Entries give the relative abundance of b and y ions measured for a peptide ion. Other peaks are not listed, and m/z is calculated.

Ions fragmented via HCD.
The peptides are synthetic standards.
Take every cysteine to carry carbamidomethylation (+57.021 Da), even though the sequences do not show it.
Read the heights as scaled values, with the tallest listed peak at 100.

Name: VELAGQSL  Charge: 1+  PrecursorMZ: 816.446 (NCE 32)
• 132.102/15 [y1]
• 219.134/19 [y2]
• 229.118/16 [b2]
• 342.202/100 [b3]
• 347.193/21 [y3]
• 404.214/8 [y4]
• 413.239/41 [b4]
• 470.261/24 [b5]
• 475.251/22 [y5]
• 598.320/29 [b6]
• 685.352/16 [b7]
• 717.378/8 [y7]

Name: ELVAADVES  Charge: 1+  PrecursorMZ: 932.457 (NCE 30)
• 235.092/9 [y2]
• 243.134/100 [b2]
• 334.161/6 [y3]
• 342.202/97 [b3]
• 413.239/48 [b4]
• 484.277/25 [b5]
• 591.262/3 [y6]
• 599.304/89 [b6]
• 698.372/14 [b7]

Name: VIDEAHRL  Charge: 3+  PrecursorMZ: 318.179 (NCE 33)
• 213.135/29 [y3^2+]
• 213.160/3 [b2]
• 248.653/18 [y4^2+]
• 288.203/35 [y2]
• 313.174/5 [y5^2+]
• 370.688/9 [y6^2+]
• 425.262/63 [y3]
• 496.299/100 [y4]
• 625.342/60 [y5]
• 740.369/93 [y6]

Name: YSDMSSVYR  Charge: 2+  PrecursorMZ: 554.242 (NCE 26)
• 175.119/4 [y1]
• 251.103/33 [b2]
• 338.182/7 [y2]
• 366.130/36 [b3]
• 437.251/5 [y3]
• 497.170/3 [b4]
• 524.283/23 [y4]
• 584.202/2 [b5]
• 611.315/62 [y5]
• 742.355/37 [y6]
• 857.382/100 [y7]
• 944.414/69 [y8]

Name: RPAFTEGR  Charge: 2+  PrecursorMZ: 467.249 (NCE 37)
• 175.119/78 [y1]
• 232.140/88 [y2]
• 325.198/7 [b3]
• 389.198/19 [y7^2+]
• 462.231/10 [y4]
• 472.267/15 [b4]
• 573.314/10 [b5]
• 609.299/22 [y5]
• 680.336/34 [y6]
• 702.357/32 [b6]
• 759.378/22 [b7]
• 777.389/100 [y7]

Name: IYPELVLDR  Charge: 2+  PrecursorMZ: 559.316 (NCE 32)
• 175.119/16 [y1]
• 277.155/11 [b2]
• 290.146/3 [y2]
• 403.230/13 [y3]
• 421.243/100 [y7^2+]
• 502.298/21 [y4]
• 502.774/6 [y8^2+]
• 615.382/52 [y5]
• 744.425/28 [y6]
• 841.478/95 [y7]
• 1004.541/2 [y8]